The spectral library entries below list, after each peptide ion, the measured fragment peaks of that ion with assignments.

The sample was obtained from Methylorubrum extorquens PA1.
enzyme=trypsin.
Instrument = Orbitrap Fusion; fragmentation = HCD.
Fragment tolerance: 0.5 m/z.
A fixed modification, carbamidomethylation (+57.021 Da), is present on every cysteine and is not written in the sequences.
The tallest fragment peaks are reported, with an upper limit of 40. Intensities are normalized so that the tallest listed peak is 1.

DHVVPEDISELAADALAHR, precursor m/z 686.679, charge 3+
120.18 ... 0.51
159.11 ... 0.39
253.03 ... 0.99
254.24 ... 0.32
352.08 ... 0.74
369.17 ... 0.32
383.27 ... 0.48 y3
451.25 ... 0.47 b4
469.26 ... 0.37 y9^2+
496.37 ... 0.49 y4
524.36 ... 0.32
539.90 ... 0.44
552.28 ... 0.37
556.34 ... 0.39
586.37 ... 0.86
618.70 ... 0.37
633.79 ... 0.50 y12^2+
652.43 ... 0.46
659.03 ... 0.32
665.19 ... 0.42
673.32 ... 0.92
674.49 ... 0.77
677.81 ... 0.46
680.84 ... 0.97 p-H2O^3+
681.58 ... 0.94
682.42 ... 0.34 y6
753.46 ... 0.45 y7
754.41 ... 0.34
755.91 ... 0.34 y14^2+
765.48 ... 0.36
772.52 ... 0.94
792.50 ... 0.41 b7
804.61 ... 1.00 y15^2+
824.53 ... 0.77 y8
825.51 ... 0.44 y8 M+1
837.24 ... 0.46
854.24 ... 0.91 y16^2+
957.03 ... 0.36
1121.51 ... 0.36 b10
1122.47 ... 0.48
Assignment confidence: confident

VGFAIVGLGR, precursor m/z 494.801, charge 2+
120.10 ... 0.80 F immonium
129.13 ... 0.08 a2
157.05 ... 0.15 b2
175.07 ... 0.11 y1
183.18 ... 0.10
185.09 ... 0.09
187.10 ... 0.12
191.14 ... 0.08
219.22 ... 0.18
232.13 ... 0.13 y2
259.13 ... 0.08
272.12 ... 0.12
276.06 ... 0.19 a3
287.16 ... 0.08 b3-NH3
304.11 ... 0.27 b3
317.18 ... 0.10
341.14 ... 0.08
347.15 ... 0.16 a4
361.12 ... 0.07
375.19 ... 0.28 b4
388.30 ... 0.09
389.21 ... 0.11
402.18 ... 0.77 y4
403.19 ... 0.11 y4 M+1
443.19 ... 0.15
460.36 ... 0.24
484.29 ... 0.07 y5-NH3
488.35 ... 0.14 b5
501.31 ... 1.00 y5
502.40 ... 0.11 y5 M+1
517.29 ... 0.12
534.14 ... 0.14
614.45 ... 0.58 y6
615.50 ... 0.15 y6 M+1
677.43 ... 0.08
685.52 ... 0.75 y7
686.49 ... 0.11 y7 M+1
764.38 ... 0.15
832.60 ... 0.09 y8
889.63 ... 0.16 y9
Assignment confidence: confident

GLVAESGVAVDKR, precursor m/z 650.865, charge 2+
143.12 ... 0.33 a2
145.12 ... 0.11
171.06 ... 0.23 b2
173.14 ... 0.19
175.13 ... 0.20 y1
225.12 ... 0.18
270.11 ... 0.50 b3
288.10 ... 0.19
303.23 ... 0.71 y2
304.23 ... 0.10
341.23 ... 0.15 b4
343.18 ... 0.10
359.18 ... 0.14
371.15 ... 0.21
399.24 ... 0.10
407.60 ... 0.12
416.16 ... 0.16 y8^2+
418.25 ... 0.14 y3
440.33 ... 0.29
470.25 ... 0.15 b5
507.39 ... 0.10 y10-H2O^2+
516.40 ... 0.50 y10^2+
517.38 ... 0.13
565.89 ... 0.49 y11^2+
588.43 ... 0.30 y5
633.44 ... 0.11
642.08 ... 0.25 p-H2O^2+
644.84 ... 0.10
687.49 ... 0.11 y6
717.28 ... 0.10
744.49 ... 0.35 y7
814.42 ... 1.00 y8-NH3
831.54 ... 0.69 y8
832.64 ... 0.20 y8 M+1
943.62 ... 0.12
960.55 ... 0.48 y9
961.72 ... 0.12 y9 M+1
1031.61 ... 0.44 y10
1032.63 ... 0.23 y10 M+1
1130.84 ... 0.11
Assignment confidence: confident

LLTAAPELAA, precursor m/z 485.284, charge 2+
120.20 ... 0.48
129.22 ... 0.31
130.23 ... 0.38
157.14 ... 0.40
159.15 ... 0.40
161.03 ... 0.64 y2
175.18 ... 0.41
185.17 ... 0.62
199.16 ... 0.95 a2
213.27 ... 0.44
227.15 ... 0.67 b2
233.27 ... 0.26
244.11 ... 0.44
267.13 ... 0.31
306.57 ... 0.29
335.47 ... 0.29
340.30 ... 0.53
381.15 ... 0.35 b4-H2O
394.24 ... 0.37
403.30 ... 0.30 y4
411.30 ... 0.28
413.66 ... 0.27
422.64 ... 0.51
424.94 ... 0.29
430.74 ... 0.30
439.35 ... 0.29
442.41 ... 0.30
450.50 ... 0.34
452.34 ... 0.30
454.44 ... 0.32
467.20 ... 0.57
470.19 ... 0.72 b5
472.02 ... 0.38
473.25 ... 0.29
478.84 ... 1.00
479.59 ... 0.70
576.34 ... 0.29
678.32 ... 0.45
696.36 ... 0.45 b7
757.49 ... 0.57
Assignment confidence: confident